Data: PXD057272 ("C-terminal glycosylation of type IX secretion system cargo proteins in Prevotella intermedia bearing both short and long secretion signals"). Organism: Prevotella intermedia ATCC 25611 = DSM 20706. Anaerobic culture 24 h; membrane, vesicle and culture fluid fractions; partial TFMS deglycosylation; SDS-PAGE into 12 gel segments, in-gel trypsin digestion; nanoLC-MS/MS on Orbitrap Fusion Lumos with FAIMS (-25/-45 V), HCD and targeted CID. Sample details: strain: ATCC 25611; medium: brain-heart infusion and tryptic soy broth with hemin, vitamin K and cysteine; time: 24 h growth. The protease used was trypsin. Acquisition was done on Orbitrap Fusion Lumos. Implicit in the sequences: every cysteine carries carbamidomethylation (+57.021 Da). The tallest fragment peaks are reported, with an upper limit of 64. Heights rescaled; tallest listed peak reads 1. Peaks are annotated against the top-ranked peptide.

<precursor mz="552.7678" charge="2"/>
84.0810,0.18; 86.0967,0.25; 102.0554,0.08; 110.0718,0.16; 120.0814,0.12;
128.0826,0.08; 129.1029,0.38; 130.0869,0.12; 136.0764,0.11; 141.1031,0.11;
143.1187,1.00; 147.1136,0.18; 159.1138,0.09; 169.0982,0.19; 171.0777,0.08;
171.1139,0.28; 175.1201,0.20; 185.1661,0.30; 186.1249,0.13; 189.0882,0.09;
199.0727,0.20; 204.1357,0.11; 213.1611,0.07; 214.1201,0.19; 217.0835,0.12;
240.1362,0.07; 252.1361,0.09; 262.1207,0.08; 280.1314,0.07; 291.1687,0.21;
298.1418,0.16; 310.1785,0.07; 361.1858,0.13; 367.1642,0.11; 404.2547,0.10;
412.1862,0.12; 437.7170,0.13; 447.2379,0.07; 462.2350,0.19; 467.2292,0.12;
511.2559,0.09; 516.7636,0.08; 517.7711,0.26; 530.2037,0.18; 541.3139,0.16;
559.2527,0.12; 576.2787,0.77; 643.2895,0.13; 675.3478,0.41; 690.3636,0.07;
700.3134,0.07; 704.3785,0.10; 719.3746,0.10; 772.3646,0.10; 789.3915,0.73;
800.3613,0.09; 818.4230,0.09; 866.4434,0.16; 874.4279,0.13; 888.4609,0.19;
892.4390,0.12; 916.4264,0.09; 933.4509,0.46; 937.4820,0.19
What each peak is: 102.0554 -> a1; 175.1201 -> y1; 189.0882 -> a2; 199.0727 -> b2-18; 217.0835 -> b2; 280.1314 -> y5-17(2+); 298.1418 -> b3-18; 361.1858 -> y3; 412.1862 -> b4-18; 462.2350 -> y4; 511.2559 -> b5-18; 559.2527 -> y5-17; 576.2787 -> y5; 675.3478 -> y6; 772.3646 -> y7-17; 789.3915 -> y7; 888.4609 -> y8
ID: ESVNVNTGER
Certainty: 99%
Runners-up: none found
Molecular formula: C43H73N15O19; Monoisotopic mass: 1103.5207 Da; Mass error: +0.3 ppm; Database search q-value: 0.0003; Neutral mass: 1103.521 Da; Residues the ladder does not order: E1-S2, G8-E9
Probable co-eluting peptide: AVNNYHISGK, charge 2, m/z 551.79; its peaks: 147.1136 -> y1; 171.1139 -> b2; 204.1357 -> y2; 291.1687 -> y3; 404.2547 -> y4; 541.3139 -> y5; 704.3785 -> y6; 818.4230 -> y7